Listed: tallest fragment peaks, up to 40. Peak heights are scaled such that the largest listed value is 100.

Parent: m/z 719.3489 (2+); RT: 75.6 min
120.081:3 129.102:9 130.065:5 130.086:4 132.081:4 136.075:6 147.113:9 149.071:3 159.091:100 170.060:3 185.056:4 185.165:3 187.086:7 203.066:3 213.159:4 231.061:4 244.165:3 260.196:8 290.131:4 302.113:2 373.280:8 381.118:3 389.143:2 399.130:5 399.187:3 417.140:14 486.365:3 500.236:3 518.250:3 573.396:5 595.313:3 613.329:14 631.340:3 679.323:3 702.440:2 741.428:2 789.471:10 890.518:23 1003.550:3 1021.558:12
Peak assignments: 159.091: imm(W), 890.518: y8, 417.140: b3, 1021.558: y9, 789.471: y7, 147.113: y1, 129.102: y1-H2O, 260.196: y2, 373.280: y3, 573.396: y5, 399.130: b3-H2O, 130.086: y1-NH3, 231.061: b2, 595.313: y10-H2O++, 203.066: a2, 486.365: y4, 1003.550: y9-H2O, 302.113: internal DW, 389.143: a3, 702.440: y6
Ranked matches:
1. DDWMTSESLLLK (prob. 0.99)
PTMs: none; Elemental formula: C63H100N14O22S; Calculated mass: 1436.6857 Da; Explained intensity: 74%; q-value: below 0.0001; From protein: CWF19-like protein 2 homolog (CG9213, Q9VXT5); Protein's organism: Drosophila melanogaster

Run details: Sample species: Drosophila melanogaster. The protease used was trypsin. Fragmentation was carried out by HCD, with Q Exactive as the instrument.